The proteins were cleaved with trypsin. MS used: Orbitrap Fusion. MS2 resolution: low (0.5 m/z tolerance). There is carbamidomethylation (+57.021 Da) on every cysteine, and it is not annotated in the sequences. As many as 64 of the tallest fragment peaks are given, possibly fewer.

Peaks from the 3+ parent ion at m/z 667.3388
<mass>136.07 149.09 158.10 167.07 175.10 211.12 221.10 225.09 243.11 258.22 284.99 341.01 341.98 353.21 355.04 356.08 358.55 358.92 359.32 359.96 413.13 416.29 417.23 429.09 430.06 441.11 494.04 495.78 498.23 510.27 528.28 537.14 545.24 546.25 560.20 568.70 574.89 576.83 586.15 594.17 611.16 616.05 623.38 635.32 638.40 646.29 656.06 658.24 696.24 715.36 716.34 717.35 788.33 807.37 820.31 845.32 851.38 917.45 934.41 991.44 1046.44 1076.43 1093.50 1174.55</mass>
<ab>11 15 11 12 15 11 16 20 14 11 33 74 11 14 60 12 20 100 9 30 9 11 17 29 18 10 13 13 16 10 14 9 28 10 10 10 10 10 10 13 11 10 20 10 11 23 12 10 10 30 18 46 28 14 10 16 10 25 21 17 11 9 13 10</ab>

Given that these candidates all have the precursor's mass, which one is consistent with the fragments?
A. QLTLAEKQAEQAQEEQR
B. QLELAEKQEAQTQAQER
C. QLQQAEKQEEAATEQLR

Answer: C, QLQQAEKQEEAATEQLR. The number of matched b and y ions is 3 for A, 2 for B and 12 for C.

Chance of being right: 99%
Peaks accounted for:
- 158.10: y1-NH3
- 175.10: y1
- 225.09: b2-NH3
- 358.92: y6++
- 416.29: y3
- 498.23: b4
- 528.28: y4-NH3
- 545.24: y4
- 546.25: y4 isotope
- 646.29: y5
- 717.35: y6
- 788.33: y7
- 917.45: y8
- 1046.44: y9
- 1174.55: y10